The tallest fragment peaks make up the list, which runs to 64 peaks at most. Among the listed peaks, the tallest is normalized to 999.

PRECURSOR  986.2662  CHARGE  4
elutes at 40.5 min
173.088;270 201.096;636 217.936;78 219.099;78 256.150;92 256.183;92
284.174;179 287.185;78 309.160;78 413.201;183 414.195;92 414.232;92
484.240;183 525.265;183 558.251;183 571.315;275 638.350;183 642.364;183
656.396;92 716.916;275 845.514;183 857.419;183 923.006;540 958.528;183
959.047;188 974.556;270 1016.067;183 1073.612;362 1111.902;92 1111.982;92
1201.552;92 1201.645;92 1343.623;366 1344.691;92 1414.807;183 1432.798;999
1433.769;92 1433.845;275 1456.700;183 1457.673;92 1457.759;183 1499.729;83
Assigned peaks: {"571.315": "b6", "716.916": "y13 2+", "845.514": "y8", "923.006": "y17 2+", "958.528": "y18 2+", "974.556": "y9", "1073.612": "y10", "1201.645": "y23 2+", "1414.807": "y13-H2O", "1432.798": "y13", "1499.729": "y28-NH3 2+"}
Top hit: AEVSLAALTAYEHIASGNDLAPSVEPYVVELTKDVAAK
Probability correct: 60%

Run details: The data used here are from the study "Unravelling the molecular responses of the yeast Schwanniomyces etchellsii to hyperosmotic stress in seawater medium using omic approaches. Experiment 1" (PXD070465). Experimental condition: organism: Schwanniomyces etchellsii; strain: CECT 11406; material: yeast cells. The proteins had been digested by trypsin. Instrument of acquisition: TripleTOF 6600+.